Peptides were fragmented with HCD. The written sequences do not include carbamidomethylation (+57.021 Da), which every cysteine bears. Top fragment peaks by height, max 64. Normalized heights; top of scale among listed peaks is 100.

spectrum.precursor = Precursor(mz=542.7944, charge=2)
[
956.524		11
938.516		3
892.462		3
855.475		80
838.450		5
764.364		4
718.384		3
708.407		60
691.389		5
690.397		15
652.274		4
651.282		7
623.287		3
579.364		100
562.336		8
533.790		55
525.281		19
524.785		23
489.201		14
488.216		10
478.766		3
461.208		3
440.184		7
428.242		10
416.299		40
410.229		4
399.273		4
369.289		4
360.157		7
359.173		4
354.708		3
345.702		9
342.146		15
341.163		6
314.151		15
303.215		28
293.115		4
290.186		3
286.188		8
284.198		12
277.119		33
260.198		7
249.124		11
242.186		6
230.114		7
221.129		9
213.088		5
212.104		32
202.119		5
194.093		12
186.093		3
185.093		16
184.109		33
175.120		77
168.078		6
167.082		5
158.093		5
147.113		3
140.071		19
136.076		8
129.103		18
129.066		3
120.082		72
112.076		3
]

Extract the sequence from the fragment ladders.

Precursor: m/z 542.7944; charge: 2+; neutral mass: 1083.574 Da.

The y ladder begins at 19.018 (water plus a proton) and is read from the C-terminus:
y1 175.120: +156.102 = R
y2 303.215: +128.095 = K
y3 416.299: +113.084 = L/I
y4 579.364: +163.065 = Y
y5 708.407: +129.043 = E
y6 855.475: +147.068 = F
y7 956.524: +101.049 = T
From the last y ion to the intact peptide (MH+): 128.06 = Q

Spectrum assigned to QTFEYLKR (calc. 1083.571 Da). The masses do not tell L from I, so that choice is not read from the ladders.

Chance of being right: 99%
Peak annotations:
imm. F	120.082
imm. Y	136.076
y1-NH3	158.093
y1	175.120
a2	202.119
b2-H2O	212.104
b2-NH3	213.088
int. TF-CO	221.129
b2	230.114
int. LK	242.186
int. TF	249.124
int. FE	277.119
y2-NH3	286.188
y4^2	290.186
int. EY	293.115
y2	303.215
y5-H2O^2	345.702
y5^2	354.708
b3-H2O	359.173
b3-NH3	360.157
y3-NH3	399.273
y3	416.299
y6^2	428.242
int. FEY	440.184
y7^2	478.766
b4-H2O	488.216
b4-NH3	489.201
precursor-H2O^2	533.790
y4-NH3	562.336
y4	579.364
b5-H2O	651.282
y5-H2O	690.397
y5	708.407
b6-H2O	764.364
y6-NH3	838.450
y6	855.475
b7-H2O	892.462
y7-H2O	938.516
y7	956.524